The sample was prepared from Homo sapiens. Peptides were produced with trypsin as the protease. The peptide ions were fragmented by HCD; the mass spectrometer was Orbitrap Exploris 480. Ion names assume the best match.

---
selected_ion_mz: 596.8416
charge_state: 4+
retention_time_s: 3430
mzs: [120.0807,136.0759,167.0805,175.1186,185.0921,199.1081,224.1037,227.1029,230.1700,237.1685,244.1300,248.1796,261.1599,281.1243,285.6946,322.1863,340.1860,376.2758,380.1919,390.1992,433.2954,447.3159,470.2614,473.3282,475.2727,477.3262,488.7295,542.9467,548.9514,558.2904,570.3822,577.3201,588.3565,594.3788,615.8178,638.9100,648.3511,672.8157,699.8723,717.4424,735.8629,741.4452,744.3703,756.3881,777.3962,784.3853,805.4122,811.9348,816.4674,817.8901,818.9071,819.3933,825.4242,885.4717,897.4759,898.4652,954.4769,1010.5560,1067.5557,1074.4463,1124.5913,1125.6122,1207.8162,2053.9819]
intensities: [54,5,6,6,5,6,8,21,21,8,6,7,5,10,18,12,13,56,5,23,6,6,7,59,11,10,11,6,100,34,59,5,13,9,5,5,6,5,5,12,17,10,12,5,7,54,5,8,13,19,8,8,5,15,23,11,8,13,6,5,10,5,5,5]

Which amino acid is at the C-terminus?
The residue is lysine (K).

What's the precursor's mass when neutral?
Using (m/z − 1.00728) × 4, the mass is 2383.337 Da.

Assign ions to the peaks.
y1 +K[TMT6plex] 376.2758; y2 +P 473.3282; y2++ 237.1685; y3 +P 570.3822; y3++ 285.6946; y4 +F 717.4424; b1 +[TMT6plex]-C[Carbamidomethyl] 390.1992; b3 +PA 558.2904; b5 +PE 784.3853; b6 +L 897.4759; b7 +L 1010.5560; b9 +GG 1124.5913; a5 756.3881; PS-H2O internal 167.0805; PS internal 185.0921; PE-CO internal 199.1081; PE internal 227.1029; FL internal 261.1599; PEL internal 340.1860; imm(F) 120.0807; whole tag 230.1700

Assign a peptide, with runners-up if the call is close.
[TMT6plex]-C[Carbamidomethyl]PAPELLGGPSVFLFPPK[TMT6plex], almost certain, 99%